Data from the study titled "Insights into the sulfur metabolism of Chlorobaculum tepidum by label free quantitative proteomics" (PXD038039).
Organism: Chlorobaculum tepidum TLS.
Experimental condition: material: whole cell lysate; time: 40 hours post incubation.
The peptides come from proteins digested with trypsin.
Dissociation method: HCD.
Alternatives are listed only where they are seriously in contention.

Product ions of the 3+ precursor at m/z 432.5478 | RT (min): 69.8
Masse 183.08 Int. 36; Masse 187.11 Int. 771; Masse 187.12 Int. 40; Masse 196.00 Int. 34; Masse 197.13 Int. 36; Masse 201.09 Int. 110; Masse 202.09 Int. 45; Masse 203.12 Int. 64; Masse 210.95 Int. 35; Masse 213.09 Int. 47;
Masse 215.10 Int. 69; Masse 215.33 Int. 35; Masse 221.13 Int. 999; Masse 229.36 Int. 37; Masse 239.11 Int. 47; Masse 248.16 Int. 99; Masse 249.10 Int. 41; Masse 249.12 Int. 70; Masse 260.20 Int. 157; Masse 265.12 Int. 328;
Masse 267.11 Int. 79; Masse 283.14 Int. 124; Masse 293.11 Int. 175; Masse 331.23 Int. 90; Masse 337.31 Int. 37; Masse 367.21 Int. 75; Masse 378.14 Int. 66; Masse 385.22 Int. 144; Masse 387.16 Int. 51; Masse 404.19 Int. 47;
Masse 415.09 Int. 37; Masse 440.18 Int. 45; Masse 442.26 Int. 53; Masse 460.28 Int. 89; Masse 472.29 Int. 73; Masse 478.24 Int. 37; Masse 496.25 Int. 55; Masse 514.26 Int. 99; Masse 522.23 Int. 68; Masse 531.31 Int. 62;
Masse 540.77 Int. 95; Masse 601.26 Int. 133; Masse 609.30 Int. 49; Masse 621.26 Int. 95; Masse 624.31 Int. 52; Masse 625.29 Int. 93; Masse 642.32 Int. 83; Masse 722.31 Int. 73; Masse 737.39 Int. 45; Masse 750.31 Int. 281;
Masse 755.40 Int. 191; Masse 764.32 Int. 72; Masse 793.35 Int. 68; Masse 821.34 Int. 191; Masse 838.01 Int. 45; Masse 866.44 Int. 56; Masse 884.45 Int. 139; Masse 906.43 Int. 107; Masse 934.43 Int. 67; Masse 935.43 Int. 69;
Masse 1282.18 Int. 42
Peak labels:
248.16 → y2 +TK
385.22 → y3 +H
514.26 → y4 +E
642.32 → y5 +Q
755.40 → y6 +L
884.45 → y7 +E
249.12 → b2 +TF
367.21 → y3-H2O
496.25 → y4-H2O
624.31 → y5-H2O
625.29 → y5-NH3
737.39 → y6-H2O
866.44 → y7-H2O
221.13 → a2
440.18 → internal-FYE
Peptide call: TFYELQEHTK [confident, 99%]
PTMs: none | Chemical formula: C59H86N14O19 | Calculated monoisotopic mass: 1294.6194 Da | Mass error: +1.7 ppm | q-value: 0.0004